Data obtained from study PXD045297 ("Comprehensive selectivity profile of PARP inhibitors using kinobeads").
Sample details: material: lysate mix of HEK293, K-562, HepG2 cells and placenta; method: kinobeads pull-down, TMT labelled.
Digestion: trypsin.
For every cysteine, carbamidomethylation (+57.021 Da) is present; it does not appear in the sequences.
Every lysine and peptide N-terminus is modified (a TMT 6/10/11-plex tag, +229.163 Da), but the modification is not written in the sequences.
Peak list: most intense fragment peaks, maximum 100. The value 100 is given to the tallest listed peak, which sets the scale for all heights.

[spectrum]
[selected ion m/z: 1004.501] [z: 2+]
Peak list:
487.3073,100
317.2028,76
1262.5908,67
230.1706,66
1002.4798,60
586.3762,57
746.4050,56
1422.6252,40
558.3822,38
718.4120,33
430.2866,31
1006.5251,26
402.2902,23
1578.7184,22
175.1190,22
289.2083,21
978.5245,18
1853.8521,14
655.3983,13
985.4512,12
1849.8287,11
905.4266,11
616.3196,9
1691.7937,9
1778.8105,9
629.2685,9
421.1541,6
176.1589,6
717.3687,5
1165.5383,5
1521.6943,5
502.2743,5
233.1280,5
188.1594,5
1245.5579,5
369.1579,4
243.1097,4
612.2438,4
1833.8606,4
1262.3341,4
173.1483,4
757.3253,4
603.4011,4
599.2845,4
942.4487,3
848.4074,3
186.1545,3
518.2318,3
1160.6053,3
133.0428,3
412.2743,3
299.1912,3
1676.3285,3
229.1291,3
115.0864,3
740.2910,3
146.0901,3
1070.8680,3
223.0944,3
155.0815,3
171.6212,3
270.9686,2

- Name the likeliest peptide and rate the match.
  SLGVCPYPGMTNQQAR (prob. 99%)

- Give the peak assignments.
  133.0428 imm(C(cam)); 155.0815 internal-PG; 175.1190 y1; 229.1291 y2-NH3; 230.1706 cleaved tag; 243.1097 internal-NQ; 289.2083 a1; 317.2028 b1; 402.2902 a2; 412.2743 b2-H2O; 421.1541 internal-CPY; 430.2866 b2; 487.3073 b3; 502.2743 y4; 558.3822 a4; 586.3762 b4; 599.2845 y5-NH3; 616.3196 y5; 629.2685 internal-PGMTNQ; 717.3687 y6; 718.4120 a5; 746.4050 b5; 848.4074 y7; 905.4266 y8; 978.5245 a7; 985.4512 y9-NH3; 1002.4798 y9; 1006.5251 b7; 1160.6053 b9; 1165.5383 y10; 1245.5579 y11-NH3; 1262.5908 y11; 1422.6252 y12; 1521.6943 y13; 1578.7184 y14; 1691.7937 y15

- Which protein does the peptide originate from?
  Tyrosine-protein kinase Fer (FER, P16591), residues 755 to 770.